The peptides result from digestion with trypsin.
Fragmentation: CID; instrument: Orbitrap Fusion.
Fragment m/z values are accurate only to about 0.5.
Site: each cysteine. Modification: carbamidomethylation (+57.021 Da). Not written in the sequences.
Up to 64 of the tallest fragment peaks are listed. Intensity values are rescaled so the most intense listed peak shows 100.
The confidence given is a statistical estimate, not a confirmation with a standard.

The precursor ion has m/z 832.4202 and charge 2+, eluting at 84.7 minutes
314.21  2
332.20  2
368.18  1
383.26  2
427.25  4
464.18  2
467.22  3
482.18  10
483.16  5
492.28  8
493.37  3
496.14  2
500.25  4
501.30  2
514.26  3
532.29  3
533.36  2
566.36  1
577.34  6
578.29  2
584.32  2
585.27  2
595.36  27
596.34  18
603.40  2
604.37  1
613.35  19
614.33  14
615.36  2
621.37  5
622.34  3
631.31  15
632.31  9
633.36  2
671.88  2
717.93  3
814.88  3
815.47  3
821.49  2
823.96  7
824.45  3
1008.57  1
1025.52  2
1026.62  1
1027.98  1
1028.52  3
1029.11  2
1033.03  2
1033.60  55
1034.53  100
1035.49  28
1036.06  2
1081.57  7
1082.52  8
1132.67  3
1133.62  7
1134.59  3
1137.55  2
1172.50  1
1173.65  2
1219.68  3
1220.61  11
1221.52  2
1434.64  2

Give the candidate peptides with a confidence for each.
TETLSVPDTVEPTFK [high]

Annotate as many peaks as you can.
  492.28 y4
  621.37 y5
  1033.60 y9
  1132.67 y10
  1219.68 y11
  332.20 b3
  532.29 b5
  631.31 b6
  314.21 b3-H2O
  427.25 b4-H2O
  514.26 b5-H2O
  613.35 b6-H2O
  815.47 a8
  493.37 y4 iso1